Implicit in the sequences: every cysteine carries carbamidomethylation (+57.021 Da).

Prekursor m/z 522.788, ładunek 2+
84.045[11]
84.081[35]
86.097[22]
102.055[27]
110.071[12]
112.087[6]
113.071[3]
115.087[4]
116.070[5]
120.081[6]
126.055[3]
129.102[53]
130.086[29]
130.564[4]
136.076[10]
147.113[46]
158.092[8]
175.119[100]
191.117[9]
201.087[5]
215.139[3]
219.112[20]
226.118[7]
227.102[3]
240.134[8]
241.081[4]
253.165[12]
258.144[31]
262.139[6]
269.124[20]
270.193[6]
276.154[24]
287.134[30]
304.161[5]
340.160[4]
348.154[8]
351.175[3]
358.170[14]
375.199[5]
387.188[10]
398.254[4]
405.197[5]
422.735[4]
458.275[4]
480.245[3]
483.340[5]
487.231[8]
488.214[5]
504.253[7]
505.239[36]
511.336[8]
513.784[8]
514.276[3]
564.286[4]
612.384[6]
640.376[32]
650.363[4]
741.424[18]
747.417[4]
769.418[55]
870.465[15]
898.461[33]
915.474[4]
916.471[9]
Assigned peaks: 769.418 (b6), 129.102 (y1-H2O), 147.113 (y1), 84.081 (Imm-K-NH3), 898.461 (b7), 640.376 (b5), 258.144 (y2-H2O), 130.086 (y1-NH3), 102.055 (Imm-E), 276.154 (y2), 86.097 (Imm-L/I), 741.424 (a6), 870.465 (a7), 253.165 (b2-NH3), 84.045 (Imm-E-H2O), 387.188 (y3-H2O), 511.336 (b4), 513.784 (prec-H2O^2+), 112.087 (Imm-R-NH3), 270.193 (b2), 612.384 (a5), 483.340 (a4), 405.197 (y3), 398.254 (b3), 514.276 (prec-NH3^2+)
Match: IRQLEEEK, probability 98%
PTMs: none
Molecular formula: C44H77N13O16
Calculated monoisotopic mass: 1043.5611 Da
Share of listed intensity explained: 56%

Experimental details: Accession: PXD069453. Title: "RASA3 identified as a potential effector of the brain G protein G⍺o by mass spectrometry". The sample was obtained from Mus musculus. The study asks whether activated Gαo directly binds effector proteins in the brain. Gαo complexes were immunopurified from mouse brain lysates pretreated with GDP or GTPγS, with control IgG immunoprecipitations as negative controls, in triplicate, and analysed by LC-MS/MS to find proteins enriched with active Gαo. Sample details: material: whole brain lysate immunoprecipitate; treatment: anti-Gαo IP, GDP; dose: 100 µM nucleotide; extract: gel plug in-gel tryptic digest. Proteolysis was carried out with trypsin. Acquisition: HCD on Q Exactive Plus.